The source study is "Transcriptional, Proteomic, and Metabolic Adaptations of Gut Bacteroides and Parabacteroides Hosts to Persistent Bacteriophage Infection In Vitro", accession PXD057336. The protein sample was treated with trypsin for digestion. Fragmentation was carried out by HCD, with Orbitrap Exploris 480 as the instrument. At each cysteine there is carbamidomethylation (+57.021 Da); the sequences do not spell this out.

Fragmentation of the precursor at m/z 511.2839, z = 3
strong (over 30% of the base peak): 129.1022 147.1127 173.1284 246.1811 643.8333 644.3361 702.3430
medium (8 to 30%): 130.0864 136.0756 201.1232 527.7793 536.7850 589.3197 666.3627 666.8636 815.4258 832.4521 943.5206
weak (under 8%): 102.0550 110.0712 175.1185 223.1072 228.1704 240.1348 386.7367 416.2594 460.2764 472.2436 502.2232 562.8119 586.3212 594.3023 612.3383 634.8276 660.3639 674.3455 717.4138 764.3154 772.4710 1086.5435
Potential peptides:
* SLSREELKEVDVK [99%]
Mods: none
Formula: C65H114N18O24
Explained intensity: 86%
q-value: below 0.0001
Precursor neutral mass: 1530.830 Da
Labelled peaks: [(129.1022, "y1-H2O"), (246.1811, "y2"), (147.1127, "y1"), (644.3361, "b11++ isotope"), (173.1284, "a2"), (643.8333, "b11++"), (702.3430, "b6"), (815.4258, "b7"), (130.0864, "y1-NH3"), (666.8636, "y11++ isotope"), (666.3627, "y11++"), (536.7850, "b9++"), (589.3197, "y5"), (201.1232, "b2"), (527.7793, "b9-H2O++"), (943.5206, "b8"), (228.1704, "y2-H2O"), (717.4138, "y6"), (472.2436, "internal-KEVD"), (674.3455, "a6"), (586.3212, "b10++"), (502.2232, "internal-SREE"), (102.0550, "imm E"), (460.2764, "y4"), (634.8276, "b11-H2O++")]